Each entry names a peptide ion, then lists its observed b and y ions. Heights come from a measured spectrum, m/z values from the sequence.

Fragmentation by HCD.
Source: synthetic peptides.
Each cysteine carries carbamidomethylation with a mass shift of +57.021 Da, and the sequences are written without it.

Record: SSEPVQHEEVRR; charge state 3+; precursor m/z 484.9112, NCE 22
175.071 | 9 (b2) / 215.648 | 1 (y3 2+) / 304.114 | 4 (b3) / 413.220 | 2 (y6 2+) / 477.249 | 2 (y7 2+) / 526.783 | 2 (y8 2+) / 575.310 | 100 (y9 2+) / 639.831 | 29 (y10 2+) / 683.347 | 6 (y11 2+)

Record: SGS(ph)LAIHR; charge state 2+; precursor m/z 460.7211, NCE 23
175.119 | 56 (y1) / 312.178 | 76 (y2) / 388.694 | 54 (y6 2+) / 425.262 | 64 (y3) / 496.299 | 100 (y4) / 609.383 | 57 (y5) / 746.323 | 20 (b7)

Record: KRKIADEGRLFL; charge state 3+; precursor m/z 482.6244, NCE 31
132.102 | 73 (y1) / 263.695 | 19 (b4 2+) / 279.170 | 23 (y2) / 299.213 | 77 (b5 2+) / 356.727 | 100 (b6 2+) / 413.298 | 12 (b3) / 421.248 | 35 (b7 2+) / 526.382 | 15 (b4) / 527.809 | 31 (b9 2+) / 548.355 | 4 (y4)
584.352 | 35 (b10 2+) / 597.419 | 12 (b5) / 605.377 | 92 (y5) / 657.886 | 100 (b11 2+) / 659.385 | 15 (y11 2+) / 712.446 | 12 (b6) / 734.420 | 96 (y6) / 849.446 | 69 (y7) / 920.484 | 31 (y8)

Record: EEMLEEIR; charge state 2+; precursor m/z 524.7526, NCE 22
175.119 | 13 (y1) / 259.092 | 23 (b2) / 288.203 | 18 (y2) / 330.190 | 7 (y5 2+) / 390.133 | 8 (b3) / 395.710 | 27 (y6 2+) / 417.246 | 45 (y3) / 460.231 | 1 (y7 2+) / 503.217 | 3 (b4) / 546.288 | 100 (y4)
659.372 | 50 (y5) / 790.413 | 36 (y6) / 919.455 | 2 (y7)

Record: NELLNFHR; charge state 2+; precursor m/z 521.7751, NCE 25
175.119 | 19 (y1) / 244.093 | 87 (b2) / 287.148 | 1 (y4 2+) / 312.178 | 14 (y2) / 343.690 | 5 (y5 2+) / 357.177 | 65 (b3) / 400.232 | 31 (y6 2+) / 459.246 | 20 (y3) / 464.754 | 15 (y7 2+) / 470.261 | 18 (b4)
573.289 | 76 (y4) / 584.304 | 2 (b5) / 686.373 | 100 (y5) / 731.372 | 3 (b6) / 799.457 | 83 (y6) / 868.431 | 5 (b7) / 928.500 | 3 (y7)

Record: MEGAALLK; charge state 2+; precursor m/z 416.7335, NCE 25
147.113 | 5 (y1) / 260.197 | 7 (y2) / 261.090 | 34 (b2) / 318.112 | 3 (b3) / 373.281 | 3 (y3) / 444.318 | 4 (y4) / 515.355 | 2 (y5) / 572.377 | 100 (y6) / 573.270 | 2 (b6) / 701.419 | 67 (y7)

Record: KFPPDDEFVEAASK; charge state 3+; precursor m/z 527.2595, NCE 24
147.113 | 8 (y1) / 234.145 | 10 (y2) / 276.171 | 12 (b2) / 302.669 | 13 (y6 2+) / 305.182 | 9 (y3) / 350.669 | 2 (b6 2+) / 373.223 | 8 (b3) / 376.219 | 34 (y4) / 415.190 | 2 (b7 2+) / 488.724 | 13 (b8 2+)
505.262 | 95 (y5) / 538.258 | 7 (b9 2+) / 585.303 | 11 (b5) / 602.780 | 2 (b10 2+) / 604.330 | 100 (y6) / 652.804 | 13 (y12 2+) / 700.330 | 24 (b6) / 751.398 | 48 (y7) / 829.373 | 80 (b7) / 880.441 | 3 (y8)
976.441 | 39 (b8)

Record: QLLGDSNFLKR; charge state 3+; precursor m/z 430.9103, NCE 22
175.119 | 1 (y1) / 242.150 | 5 (b2) / 282.187 | 4 (y4 2+) / 303.214 | 1 (y2) / 339.208 | 2 (y5 2+) / 355.234 | 1 (b3) / 382.724 | 20 (y6 2+) / 416.298 | 5 (y3) / 440.238 | 12 (y7 2+) / 468.749 | 100 (y8 2+)
525.291 | 63 (y9 2+) / 563.366 | 4 (y4) / 581.833 | 5 (y10 2+) / 764.441 | 1 (y6)

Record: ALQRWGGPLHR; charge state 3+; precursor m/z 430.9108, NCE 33
175.119 | 23 (y1) / 185.128 | 6 (b2) / 261.661 | 6 (y4 2+) / 290.172 | 3 (y5 2+) / 312.178 | 13 (y2) / 313.187 | 1 (b3) / 425.262 | 10 (y3) / 469.288 | 3 (b4) / 489.773 | 11 (y8 2+) / 490.277 | 6 (b9 2+)
522.315 | 9 (y4) / 553.802 | 100 (y9 2+) / 579.336 | 6 (y5) / 610.344 | 31 (y10 2+) / 636.358 | 10 (y6) / 712.389 | 1 (b6) / 769.410 | 10 (b7) / 822.437 | 9 (y7)

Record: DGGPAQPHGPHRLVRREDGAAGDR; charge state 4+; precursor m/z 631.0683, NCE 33
173.056 | 7 (b2) / 175.119 | 28 (y1) / 230.077 | 5 (b3) / 327.130 | 5 (b4) / 398.167 | 12 (b5) / 526.226 | 2 (b6) / 546.263 | 26 (y6) / 587.979 | 7 (y16 3+) / 620.994 | 9 (b17 3+) / 633.665 | 7 (y17 3+)
659.337 | 21 (b18 3+) / 666.016 | 100 (y18 3+) / 708.702 | 16 (y19 3+) / 732.381 | 12 (y20 3+) / 744.709 | 2 (b22 3+) / 764.732 | 12 (y21 3+) / 783.051 | 9 (b23 3+) / 783.739 | 7 (y22 3+)

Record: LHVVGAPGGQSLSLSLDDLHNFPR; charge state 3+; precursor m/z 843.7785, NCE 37
175.119 | 6 (y1) / 251.150 | 100 (b2) / 272.172 | 15 (y2) / 335.675 | 3 (y5 2+) / 350.219 | 50 (b3) / 392.217 | 1 (y6 2+) / 419.240 | 10 (y3) / 449.287 | 6 (b4) / 449.730 | 1 (y7 2+) / 458.754 | 1 (b10 2+)
502.270 | 2 (b11 2+) / 506.309 | 5 (b5) / 507.244 | 1 (y8 2+) / 533.283 | 15 (y4) / 563.786 | 1 (y9 2+) / 577.346 | 27 (b6) / 607.302 | 2 (y10 2+) / 670.342 | 17 (y5) / 731.420 | 2 (b8) / 783.426 | 29 (y6)
788.441 | 3 (b9) / 898.453 | 19 (y7) / 916.500 | 3 (b10) / 976.995 | 7 (y18 2+) / 1003.532 | 3 (b11) / 1013.480 | 15 (y8) / 1126.564 | 11 (y9) / 1213.596 | 28 (y10) / 1326.680 | 11 (y11) / 1413.712 | 20 (y12)
1526.796 | 4 (y13) / 1613.828 | 5 (y14)

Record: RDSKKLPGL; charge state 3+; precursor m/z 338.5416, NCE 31
132.102 | 43 (y1) / 189.123 | 13 (y2) / 272.135 | 100 (b2) / 286.176 | 46 (y3) / 308.182 | 16 (b5 2+) / 359.167 | 12 (b3) / 364.724 | 27 (b6 2+) / 371.745 | 9 (y7 2+) / 399.260 | 10 (y4) / 441.761 | 8 (b8 2+)
487.262 | 21 (b4) / 527.355 | 7 (y5) / 615.357 | 18 (b5) / 728.441 | 14 (b6)

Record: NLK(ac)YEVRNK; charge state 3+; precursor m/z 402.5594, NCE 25
147.113 | 2 (y1) / 228.134 | 5 (b2) / 258.666 | 11 (y4 2+) / 323.188 | 2 (y5 2+) / 398.240 | 4 (b3) / 404.719 | 38 (y6 2+) / 417.257 | 5 (y3) / 489.772 | 100 (y7 2+) / 516.325 | 10 (y4) / 546.314 | 25 (y8 2+)
645.368 | 13 (y5) / 808.431 | 11 (y6)

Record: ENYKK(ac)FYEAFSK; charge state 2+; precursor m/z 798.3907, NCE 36
147.113 | 46 (y1) / 234.145 | 100 (y2) / 244.093 | 62 (b2) / 381.213 | 45 (y3) / 407.156 | 10 (b3) / 452.250 | 43 (y4) / 535.251 | 3 (b4) / 581.293 | 21 (y5) / 595.316 | 10 (y9 2+) / 676.848 | 2 (y10 2+)
705.357 | 15 (b5) / 744.356 | 33 (y6) / 852.425 | 12 (b6) / 891.425 | 48 (y7) / 1061.530 | 42 (y8) / 1189.625 | 13 (y9) / 1352.688 | 3 (y10)